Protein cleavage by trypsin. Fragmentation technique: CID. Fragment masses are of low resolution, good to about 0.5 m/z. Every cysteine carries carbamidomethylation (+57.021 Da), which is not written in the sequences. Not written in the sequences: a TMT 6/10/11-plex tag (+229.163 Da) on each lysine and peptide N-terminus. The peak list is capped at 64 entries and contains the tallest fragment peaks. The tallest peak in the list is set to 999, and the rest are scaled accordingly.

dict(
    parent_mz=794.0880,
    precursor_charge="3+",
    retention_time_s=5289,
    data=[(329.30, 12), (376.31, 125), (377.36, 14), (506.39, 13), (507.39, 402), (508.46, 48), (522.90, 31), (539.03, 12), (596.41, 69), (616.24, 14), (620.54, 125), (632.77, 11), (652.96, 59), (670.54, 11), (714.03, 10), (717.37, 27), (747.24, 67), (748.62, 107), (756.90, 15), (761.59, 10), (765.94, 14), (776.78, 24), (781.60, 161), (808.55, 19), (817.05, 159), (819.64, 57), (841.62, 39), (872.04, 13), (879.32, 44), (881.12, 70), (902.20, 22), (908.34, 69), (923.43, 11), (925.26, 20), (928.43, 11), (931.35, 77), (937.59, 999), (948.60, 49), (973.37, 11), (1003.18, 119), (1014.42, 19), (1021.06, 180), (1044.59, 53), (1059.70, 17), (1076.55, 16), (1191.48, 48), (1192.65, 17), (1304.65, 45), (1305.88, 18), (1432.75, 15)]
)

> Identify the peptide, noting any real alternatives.
#1 PGTMMPEAFLQEAQIMK: 0.99

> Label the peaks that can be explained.
mz,ion
376.31,y1
377.36,y1 13C
507.39,y2
508.46,y2 13C
522.90,b8^2
596.41,b9^2
620.54,y3
652.96,b10^2
747.24,b5
748.62,y4
781.60,b12^2
817.05,b13^2
819.64,y5
881.12,b14^2
937.59,b15^2
1003.18,b16^2
1044.59,b8
1191.48,b9
1192.65,b9 13C
1304.65,b10
1432.75,b11

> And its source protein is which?
Tyrosine-protein kinase Yes (YES1, P07947), residues 309 to 325.

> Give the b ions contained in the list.
b5, b8, b9, b10, b11, b12, b13, b14, b15 and b16.

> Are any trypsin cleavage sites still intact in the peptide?
No missed cleavages.

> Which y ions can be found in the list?
y1, y2, y3, y4 and y5.